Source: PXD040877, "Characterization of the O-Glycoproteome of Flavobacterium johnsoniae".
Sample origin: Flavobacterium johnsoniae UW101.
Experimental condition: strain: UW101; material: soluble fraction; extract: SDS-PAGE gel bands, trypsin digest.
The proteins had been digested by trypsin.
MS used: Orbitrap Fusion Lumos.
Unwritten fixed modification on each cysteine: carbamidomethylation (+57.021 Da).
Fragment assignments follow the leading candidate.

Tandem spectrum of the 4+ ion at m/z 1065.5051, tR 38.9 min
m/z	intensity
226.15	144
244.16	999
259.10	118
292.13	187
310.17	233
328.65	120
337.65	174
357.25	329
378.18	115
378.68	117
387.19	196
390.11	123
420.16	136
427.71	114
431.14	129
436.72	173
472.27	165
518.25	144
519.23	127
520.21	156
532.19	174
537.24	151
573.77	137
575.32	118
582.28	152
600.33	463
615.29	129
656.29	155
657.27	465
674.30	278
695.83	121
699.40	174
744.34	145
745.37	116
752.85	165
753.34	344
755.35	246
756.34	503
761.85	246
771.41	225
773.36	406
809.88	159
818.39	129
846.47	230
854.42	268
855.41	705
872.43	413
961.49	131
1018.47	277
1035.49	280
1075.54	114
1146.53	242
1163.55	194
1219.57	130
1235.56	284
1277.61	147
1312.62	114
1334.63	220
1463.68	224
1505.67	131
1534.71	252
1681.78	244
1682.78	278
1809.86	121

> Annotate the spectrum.
244.16 y2
357.25 y3
472.27 y4
600.33 y6
699.40 y7
846.47 y8
961.49 y9
1075.54 y10
1235.56 y11
1334.63 y12
1463.68 y13
1534.71 y14
1681.78 y15
1809.86 y16
1312.62 y24++
537.24 b5
674.30 b6
337.65 b6++
773.36 b7
387.19 b7++
872.43 b8
436.72 b8++
1035.49 b9
518.25 b9++
1163.55 b10
582.28 b10++
761.85 b14++
818.39 b15++
226.15 y2-H2O
420.16 b4-H2O
519.23 b5-H2O
520.21 b5-NH3
656.29 b6-H2O
657.27 b6-NH3
328.65 b6-H2O++
755.35 b7-H2O
756.34 b7-NH3
378.18 b7-H2O++
378.68 b7-NH3++
854.42 b8-H2O
855.41 b8-NH3
427.71 b8-H2O++
1018.47 b9-NH3
1146.53 b10-NH3
573.77 b10-NH3++
695.83 b13-H2O++
1505.67 b14-NH3
752.85 b14-H2O++
753.34 b14-NH3++
809.88 b15-NH3++
745.37 a7
259.10 internal-SGN
292.13 internal-YQ
390.11 internal-CND
431.14 internal-DDEA
1682.78 y15 13C

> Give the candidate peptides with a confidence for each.
QGHDVHVVYQTSGNIAVTDDEALKFAEVCNDFVGADLPK
ID confidence: high, 99%